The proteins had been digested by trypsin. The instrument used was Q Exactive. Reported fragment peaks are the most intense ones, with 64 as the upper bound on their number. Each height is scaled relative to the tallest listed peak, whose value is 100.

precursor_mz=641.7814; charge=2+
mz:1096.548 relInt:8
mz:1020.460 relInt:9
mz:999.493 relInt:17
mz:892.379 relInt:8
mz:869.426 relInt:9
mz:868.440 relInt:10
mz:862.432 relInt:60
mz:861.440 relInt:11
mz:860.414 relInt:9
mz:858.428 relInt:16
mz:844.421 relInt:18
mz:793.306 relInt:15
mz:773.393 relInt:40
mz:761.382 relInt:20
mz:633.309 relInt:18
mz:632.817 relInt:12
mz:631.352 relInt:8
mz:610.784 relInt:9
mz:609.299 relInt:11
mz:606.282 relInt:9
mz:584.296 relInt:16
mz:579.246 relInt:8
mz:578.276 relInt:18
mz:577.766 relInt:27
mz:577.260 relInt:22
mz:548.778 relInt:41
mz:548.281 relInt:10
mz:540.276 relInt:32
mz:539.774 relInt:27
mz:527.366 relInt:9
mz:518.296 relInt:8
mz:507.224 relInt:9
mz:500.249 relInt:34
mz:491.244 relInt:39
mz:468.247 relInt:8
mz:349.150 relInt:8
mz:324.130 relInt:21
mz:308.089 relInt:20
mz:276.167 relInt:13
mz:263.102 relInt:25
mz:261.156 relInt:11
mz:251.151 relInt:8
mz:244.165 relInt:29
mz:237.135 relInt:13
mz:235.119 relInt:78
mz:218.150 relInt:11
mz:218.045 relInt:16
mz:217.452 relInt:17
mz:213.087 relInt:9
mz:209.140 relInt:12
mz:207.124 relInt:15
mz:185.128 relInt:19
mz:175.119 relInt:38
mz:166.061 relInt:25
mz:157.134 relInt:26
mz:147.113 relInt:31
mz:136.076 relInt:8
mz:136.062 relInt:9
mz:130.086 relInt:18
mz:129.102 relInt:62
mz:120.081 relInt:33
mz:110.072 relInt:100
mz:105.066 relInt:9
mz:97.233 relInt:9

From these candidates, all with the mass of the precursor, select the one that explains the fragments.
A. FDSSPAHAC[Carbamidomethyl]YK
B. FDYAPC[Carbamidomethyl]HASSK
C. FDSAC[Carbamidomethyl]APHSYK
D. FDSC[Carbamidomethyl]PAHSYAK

Answer: D
Count the b and y ions that match: 3 for A, 3 for B, 3 for C and 6 for D.

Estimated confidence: very strong, 99%
Fragment matches: 147.11 [y1]; 218.15 [y2]; 468.25 [y4]; 773.39 [y7]; 1020.46 [y9]; 263.10 [b2]; 129.10 [y1-H2O]; 130.09 [y1-NH3]; 110.07 [imm. H]; 120.08 [imm. F]; 136.08 [imm. Y]